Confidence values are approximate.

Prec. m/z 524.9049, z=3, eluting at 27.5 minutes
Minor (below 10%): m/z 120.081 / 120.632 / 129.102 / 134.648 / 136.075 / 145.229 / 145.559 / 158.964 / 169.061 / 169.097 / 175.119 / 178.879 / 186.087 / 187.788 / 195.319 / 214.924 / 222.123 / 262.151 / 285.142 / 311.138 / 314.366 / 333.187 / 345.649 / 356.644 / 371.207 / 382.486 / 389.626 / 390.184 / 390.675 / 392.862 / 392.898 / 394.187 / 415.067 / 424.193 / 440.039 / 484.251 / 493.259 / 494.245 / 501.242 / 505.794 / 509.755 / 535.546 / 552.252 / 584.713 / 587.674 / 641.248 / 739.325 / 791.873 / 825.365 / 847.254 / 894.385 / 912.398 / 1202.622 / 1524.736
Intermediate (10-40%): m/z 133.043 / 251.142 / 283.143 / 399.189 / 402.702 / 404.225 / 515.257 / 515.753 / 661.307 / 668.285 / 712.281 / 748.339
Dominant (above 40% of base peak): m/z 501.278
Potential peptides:
* ANTHQC(+57.02)LSC(+57.02)PAASR | high
Modified residues: carbamidomethylation on C6 and carbamidomethylation on C9 | Elemental formula: C61H101N23O22S2 | Theoretical neutral mass: 1571.6933 Da | Mass error: -0.3 ppm | Bonds covered: 11 of 13 | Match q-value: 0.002 | Observed mass: 1571.693 Da | Order taken from the database: A1-N2, T3-H4
Fragment matches:
- 175.119: y1
- 262.151: y2
- 333.187: y3
- 404.225: y4
- 501.278: y5
- 251.142: y5++
- 661.307: y6
- 748.339: y7
- 186.087: b2
- 424.193: b4
- 552.252: b5
- 712.281: b6
- 356.644: b6++
- 825.365: b7
- 912.398: b8
- 484.251: y5-NH3
- 169.061: b2-NH3
- 894.385: b8-H2O
- 169.097: internal PA
- 133.043: C(cam) immonium

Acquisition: Protease used: trypsin. The experiment used Q Exactive HF as its mass spectrometer.